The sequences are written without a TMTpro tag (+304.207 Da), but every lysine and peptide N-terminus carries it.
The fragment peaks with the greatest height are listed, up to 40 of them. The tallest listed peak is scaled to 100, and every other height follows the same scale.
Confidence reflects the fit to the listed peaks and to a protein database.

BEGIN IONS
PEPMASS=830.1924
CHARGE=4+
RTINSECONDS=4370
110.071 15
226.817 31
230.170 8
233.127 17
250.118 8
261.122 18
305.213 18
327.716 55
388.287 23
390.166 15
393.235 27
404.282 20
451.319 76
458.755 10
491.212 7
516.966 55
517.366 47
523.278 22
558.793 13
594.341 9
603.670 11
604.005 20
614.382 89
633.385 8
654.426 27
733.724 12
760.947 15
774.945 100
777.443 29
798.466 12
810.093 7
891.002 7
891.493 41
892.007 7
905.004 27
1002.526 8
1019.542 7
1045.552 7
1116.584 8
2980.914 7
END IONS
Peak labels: 451.319 -> y1, 614.382 -> y2, 777.443 -> y3, 891.493 -> y4, 1019.542 -> y5, 404.282 -> b1, 517.366 -> b2, 654.426 -> b3, 327.716 -> b3++, 393.235 -> b4++, 458.755 -> b5++, 1045.552 -> b6, 523.278 -> b6++, 1116.584 -> b7, 558.793 -> b7++, 774.945 -> b8++, 516.966 -> b8+++, 905.004 -> b10++, 603.670 -> b10+++, 1002.526 -> y5-NH3, 233.127 -> internal PY-CO, 261.122 -> internal PY, 390.166 -> internal PYE, 491.212 -> internal PYET, 633.385 -> internal EAK, 110.071 -> immonium H, 305.213 -> tag ion, 604.005 -> b10+++ iso1
ID: VLHMMEAKPYPYETQNYYK (confidence 99%)
Theoretical neutral mass: 3316.7446 Da; Mass error: -1.2 ppm; Intensity explained: 84%; Bonds covered: 14 of 18; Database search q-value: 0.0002; Precursor neutral mass: 3316.740 Da

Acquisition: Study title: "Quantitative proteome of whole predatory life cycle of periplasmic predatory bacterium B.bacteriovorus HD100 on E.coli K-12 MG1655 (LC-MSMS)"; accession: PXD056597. Sample source (organism): Bdellovibrio bacteriovorus HD100. Experimental condition: strain: HD100 and K-12 MG1655; material: cell pellet; genotype: wild type; medium: Ca/HEPES buffer. Protease for the digest: trypsin. The spectra were recorded on Orbitrap Fusion Lumos.